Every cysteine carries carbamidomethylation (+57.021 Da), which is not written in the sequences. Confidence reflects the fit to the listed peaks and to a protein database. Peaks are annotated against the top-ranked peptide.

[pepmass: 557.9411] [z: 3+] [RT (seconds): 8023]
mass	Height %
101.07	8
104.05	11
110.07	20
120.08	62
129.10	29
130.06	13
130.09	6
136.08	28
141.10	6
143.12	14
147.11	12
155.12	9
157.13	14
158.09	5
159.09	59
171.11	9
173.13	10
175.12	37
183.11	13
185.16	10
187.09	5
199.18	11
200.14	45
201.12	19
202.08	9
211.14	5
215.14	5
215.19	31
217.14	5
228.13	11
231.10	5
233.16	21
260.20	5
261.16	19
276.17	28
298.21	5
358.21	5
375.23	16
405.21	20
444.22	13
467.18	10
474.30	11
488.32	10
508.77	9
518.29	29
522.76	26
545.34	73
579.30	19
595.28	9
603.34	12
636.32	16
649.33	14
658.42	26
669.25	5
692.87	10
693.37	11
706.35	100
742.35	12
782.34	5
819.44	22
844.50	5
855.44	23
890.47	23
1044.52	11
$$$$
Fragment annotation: 175.12: y1, 276.17: y2, 405.21: y3, 518.29: y4, 649.33: y5, 706.35: y6, 819.44: y7, 890.47: y8, 669.25: b6, 782.34: b7, 158.09: y1-NH3, 298.21: int IAL, 104.05: Imm-M, 136.08: Imm-Y
Peptide call: MSTEYGIALGMIETR
Estimated confidence: very high
Close rivals: -
Modified residues: none
Monoisotopic mass: 1670.8008 Da
Precursor mass error: +0.4 ppm
Bond coverage: 9 of 14
Neutral mass: 1670.801 Da
Order taken from the database: M1-G6

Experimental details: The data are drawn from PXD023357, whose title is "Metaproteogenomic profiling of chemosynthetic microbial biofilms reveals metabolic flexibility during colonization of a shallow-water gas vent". Sample conditions: organism: microbial mat metagenome (Epsilon- and Gammaproteobacteria); material: filamentous microbial biofilm; setting: shallow-water marine gas vent, about 3 m depth; extract: total protein, Laemmli buffer and urea, in-gel trypsin digest; method: label-free nanoLC-MS/MS, C18, Q Exactive HF, data-dependent acquisition. Digestion was done with trypsin.